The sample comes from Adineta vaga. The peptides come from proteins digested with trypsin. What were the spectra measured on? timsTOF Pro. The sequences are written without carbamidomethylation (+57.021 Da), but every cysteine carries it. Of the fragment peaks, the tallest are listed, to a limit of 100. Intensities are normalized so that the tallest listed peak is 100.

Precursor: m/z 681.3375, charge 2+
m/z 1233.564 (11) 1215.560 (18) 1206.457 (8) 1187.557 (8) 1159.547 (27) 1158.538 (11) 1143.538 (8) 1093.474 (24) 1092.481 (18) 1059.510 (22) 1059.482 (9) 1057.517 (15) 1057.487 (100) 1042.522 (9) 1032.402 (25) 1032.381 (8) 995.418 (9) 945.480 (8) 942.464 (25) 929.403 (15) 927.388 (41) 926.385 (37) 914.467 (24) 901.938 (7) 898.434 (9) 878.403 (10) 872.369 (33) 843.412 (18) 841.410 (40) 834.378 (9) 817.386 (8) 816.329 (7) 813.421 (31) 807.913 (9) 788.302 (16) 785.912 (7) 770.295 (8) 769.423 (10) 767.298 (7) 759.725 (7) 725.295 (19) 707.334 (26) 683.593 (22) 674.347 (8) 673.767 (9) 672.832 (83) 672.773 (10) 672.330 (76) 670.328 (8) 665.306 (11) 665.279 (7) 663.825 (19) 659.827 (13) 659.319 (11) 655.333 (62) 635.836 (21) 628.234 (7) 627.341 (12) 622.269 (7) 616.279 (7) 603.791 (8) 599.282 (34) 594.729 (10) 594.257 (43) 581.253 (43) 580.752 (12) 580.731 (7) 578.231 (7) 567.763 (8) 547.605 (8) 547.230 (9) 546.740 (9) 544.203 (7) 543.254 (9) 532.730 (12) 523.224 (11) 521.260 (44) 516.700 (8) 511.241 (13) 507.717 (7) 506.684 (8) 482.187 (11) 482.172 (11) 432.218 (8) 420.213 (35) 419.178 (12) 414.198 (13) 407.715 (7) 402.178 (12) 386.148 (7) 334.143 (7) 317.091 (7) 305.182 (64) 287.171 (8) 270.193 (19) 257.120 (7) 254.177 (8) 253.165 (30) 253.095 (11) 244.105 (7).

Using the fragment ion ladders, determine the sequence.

The precursor m/z of 681.3375 at charge 2+ translates to a neutral mass of 1360.660 Da.

y series | from C-terminus | start H2O + H+ (19.018):
y(n) 305.182: +286.164 = a gap (residues unknown)
y(n) 420.213: +115.031 = D
y(n) 521.260: +101.047 = T
y(n) 707.334: +186.074 = W
y(n) 995.418: +288.084 = a mass that would fit C(+57.02) + Q
y(n) 1092.481: +97.063 = P
Last y ion to whole peptide (MH+): 269.19 = a mass that would fit L/I + R

Start at 1.007 (a proton) and follow the b series from the N-terminus:
b2 270.193: +269.186 = a mass that would fit L/I + R
b(n) 655.333: +385.140 = a gap (residues unknown)
b(n) 841.410: +186.077 = W
b(n) 942.464: +101.054 = T
b(n) 1057.487: +115.023 = D
b(n) 1158.538: +101.051 = T
b(n) 1215.560: +57.022 = G
What remains between the final b ion and the whole peptide (MH+, less water)? 128.10 = K

Sequence with mass gaps: (269.186 Da)P(288.084 Da)WTDTGK.

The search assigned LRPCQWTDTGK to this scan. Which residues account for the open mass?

- LR: calculated 269.185, observed 269.186
- C(cam)Q: calculated 288.089, observed 288.084
Whole peptide: calculated 1360.656 Da, measured 1360.660.

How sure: 99%
Annotated peaks:
305.182: y3 +TGK
420.213: y4 +D
521.260: y5 +T
707.334: y6 +W
995.418: y8 +CQ
1092.481: y9 +P
546.740: y9^2
270.193: b2 +LR
655.333: b5 +PCQ
841.410: b6 +W
942.464: b7 +T
1057.487: b8 +D
1158.538: b9 +T
1215.560: b10 +G
287.171: y3-H2O
817.386: y7-H2O
616.279: y10-NH3^2
253.165: b2-NH3
599.282: b10-H2O^2
627.341: a5
813.421: a6
914.467: a7
1187.557: a10
672.330: precursor-H2O^2
672.832: precursor-NH3^2
386.148: int PCQ
788.302: int PCQWTD